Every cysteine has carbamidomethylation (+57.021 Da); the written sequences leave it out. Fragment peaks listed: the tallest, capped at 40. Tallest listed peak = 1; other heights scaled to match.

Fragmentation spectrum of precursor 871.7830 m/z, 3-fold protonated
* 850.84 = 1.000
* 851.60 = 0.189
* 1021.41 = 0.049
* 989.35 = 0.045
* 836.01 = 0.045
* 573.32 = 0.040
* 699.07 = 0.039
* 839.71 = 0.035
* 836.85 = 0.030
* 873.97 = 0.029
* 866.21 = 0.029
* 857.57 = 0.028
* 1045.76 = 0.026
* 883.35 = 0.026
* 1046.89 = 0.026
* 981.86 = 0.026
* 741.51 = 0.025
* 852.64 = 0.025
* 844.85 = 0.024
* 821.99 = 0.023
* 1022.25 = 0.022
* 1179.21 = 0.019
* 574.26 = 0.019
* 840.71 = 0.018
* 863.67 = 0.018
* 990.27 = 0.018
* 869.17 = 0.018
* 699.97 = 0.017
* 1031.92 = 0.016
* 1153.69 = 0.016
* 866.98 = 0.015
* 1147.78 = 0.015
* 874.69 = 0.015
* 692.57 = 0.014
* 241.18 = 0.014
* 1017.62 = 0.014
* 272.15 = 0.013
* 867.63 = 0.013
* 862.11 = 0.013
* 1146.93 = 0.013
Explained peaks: 836.01: y(15)++; 1021.41: y(19)++; 573.32: b(5); 699.07: b(13)++; 883.35: b(17)++; 1045.76: b(20)++ +PVE; 873.97: b(17)-H2O++; 574.26: b(5) M+1
Call: TRAEDLGEAPLSRPASIPVEM(ox)TTR
Match confidence: very likely
Modified residues: oxidation on M21
Molecular formula: C109H185N33O39S
Precursor error: +1.7 ppm
Matched intensity: 13%
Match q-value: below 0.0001
Source protein: Uncharacterized protein (TGME49_246940, A0A125YH80)
Residues: 59-82
Protein's organism: Toxoplasma gondii
Observed mass: 2612.327 Da
Order taken from the database: T1-D5, L6-A9, P10-R13, P14-I17, P18-E20, M21-R24

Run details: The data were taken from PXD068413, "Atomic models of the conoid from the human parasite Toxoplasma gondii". Derived from Toxoplasma gondii. The proteins were cleaved with trypsin. Spectra from Orbitrap Eclipse. Fragment masses are of low resolution, good to about 0.5 m/z.